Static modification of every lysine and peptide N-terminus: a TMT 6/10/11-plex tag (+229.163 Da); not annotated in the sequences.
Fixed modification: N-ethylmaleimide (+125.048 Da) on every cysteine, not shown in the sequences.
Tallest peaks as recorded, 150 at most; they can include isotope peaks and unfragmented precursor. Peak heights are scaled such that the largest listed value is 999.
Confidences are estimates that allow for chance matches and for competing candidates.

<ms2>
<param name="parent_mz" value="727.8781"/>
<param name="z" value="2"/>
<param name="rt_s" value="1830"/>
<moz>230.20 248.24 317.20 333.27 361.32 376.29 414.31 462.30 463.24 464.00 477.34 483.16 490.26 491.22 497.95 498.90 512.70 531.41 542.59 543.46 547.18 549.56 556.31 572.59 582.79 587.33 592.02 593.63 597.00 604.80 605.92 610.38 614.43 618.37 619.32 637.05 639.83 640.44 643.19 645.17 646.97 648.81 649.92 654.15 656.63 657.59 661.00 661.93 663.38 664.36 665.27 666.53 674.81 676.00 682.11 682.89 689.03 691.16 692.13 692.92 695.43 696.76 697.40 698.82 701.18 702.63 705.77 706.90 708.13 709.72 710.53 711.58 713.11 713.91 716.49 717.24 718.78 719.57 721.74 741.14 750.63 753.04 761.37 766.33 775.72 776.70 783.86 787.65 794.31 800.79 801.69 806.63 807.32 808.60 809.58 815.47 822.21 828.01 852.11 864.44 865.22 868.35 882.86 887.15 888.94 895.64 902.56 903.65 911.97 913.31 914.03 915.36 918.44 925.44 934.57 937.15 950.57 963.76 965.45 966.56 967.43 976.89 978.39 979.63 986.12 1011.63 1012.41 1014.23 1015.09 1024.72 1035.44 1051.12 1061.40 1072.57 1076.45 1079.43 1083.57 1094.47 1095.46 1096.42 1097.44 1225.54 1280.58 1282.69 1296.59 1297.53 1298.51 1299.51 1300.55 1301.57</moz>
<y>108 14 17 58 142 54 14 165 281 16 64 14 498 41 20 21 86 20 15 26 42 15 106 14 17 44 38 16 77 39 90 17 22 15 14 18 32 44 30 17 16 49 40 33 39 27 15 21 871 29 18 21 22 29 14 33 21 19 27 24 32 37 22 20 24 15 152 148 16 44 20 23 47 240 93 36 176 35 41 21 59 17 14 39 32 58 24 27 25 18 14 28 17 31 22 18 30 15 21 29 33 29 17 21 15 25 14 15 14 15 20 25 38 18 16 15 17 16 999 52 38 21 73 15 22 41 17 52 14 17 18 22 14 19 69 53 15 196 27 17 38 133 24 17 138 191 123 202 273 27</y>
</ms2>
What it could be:
* MEPCYTK, 99%
Modified residues: only the fixed ones
Calculated mass: 1453.7351 Da
Matched intensity: 31%
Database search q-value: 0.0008
Protein: Protein Niban 1 (Niban1, Q3UW53)
Position in protein: 405-411
Marked peaks: a1 = 333.27, b1 = 361.32, y1 = 376.29, a2 = 462.30, y2 = 477.34, b2 = 490.26, b2 isotope = 491.22, b3 = 587.33, y3 = 640.44, p-H2O++ = 718.78, y4 = 868.35, y5 = 965.45, y5 isotope = 966.56, b5 = 978.39, b6 = 1079.43, y6 = 1094.47, y6 isotope = 1095.46

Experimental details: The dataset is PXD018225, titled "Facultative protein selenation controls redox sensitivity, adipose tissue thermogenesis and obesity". The biological material was derived from Mus musculus. Peptides were generated by digestion with trypsin. Fragment spectra were generated by CID and measured on LTQ Orbitrap Velos. Expect fragment mass errors of up to 0.5 m/z.